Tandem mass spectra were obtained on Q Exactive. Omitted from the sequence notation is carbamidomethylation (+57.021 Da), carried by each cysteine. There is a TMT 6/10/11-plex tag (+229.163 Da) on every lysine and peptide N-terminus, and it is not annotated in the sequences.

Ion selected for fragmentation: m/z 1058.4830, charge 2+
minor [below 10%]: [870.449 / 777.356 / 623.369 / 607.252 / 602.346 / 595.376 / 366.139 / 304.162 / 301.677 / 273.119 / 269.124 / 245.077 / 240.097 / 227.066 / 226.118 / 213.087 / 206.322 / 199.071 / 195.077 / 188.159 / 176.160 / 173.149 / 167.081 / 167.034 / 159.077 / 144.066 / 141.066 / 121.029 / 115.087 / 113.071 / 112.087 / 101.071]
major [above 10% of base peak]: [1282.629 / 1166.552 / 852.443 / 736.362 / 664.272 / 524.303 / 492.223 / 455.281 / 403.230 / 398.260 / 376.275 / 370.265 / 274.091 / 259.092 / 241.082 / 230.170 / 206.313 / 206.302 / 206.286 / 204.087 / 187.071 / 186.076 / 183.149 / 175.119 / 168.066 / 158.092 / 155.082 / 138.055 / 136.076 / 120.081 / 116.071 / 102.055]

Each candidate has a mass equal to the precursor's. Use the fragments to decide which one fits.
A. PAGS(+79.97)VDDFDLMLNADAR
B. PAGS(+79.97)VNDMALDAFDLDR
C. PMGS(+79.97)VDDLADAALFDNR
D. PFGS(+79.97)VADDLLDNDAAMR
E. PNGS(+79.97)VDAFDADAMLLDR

Option B, PAGS(+79.97)VNDMALDAFDLDR.

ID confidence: 99%
Fragment annotation: y1 = 175.119 | intact tag = 230.170 | y3 = 403.230 | y6 = 736.362 | b2 = 398.260 | b4-H3PO4 = 524.303 | Imm-F = 120.081 | b7-H3PO4 = 852.443 | y1-NH3 = 158.092 | y10 = 1166.552 | a2 = 370.265 | b3 = 455.281 | b11-H3PO4 = 1282.629 | Imm-R-NH3 = 112.087 | y2-NH3 = 273.119 | b5-H3PO4 = 623.369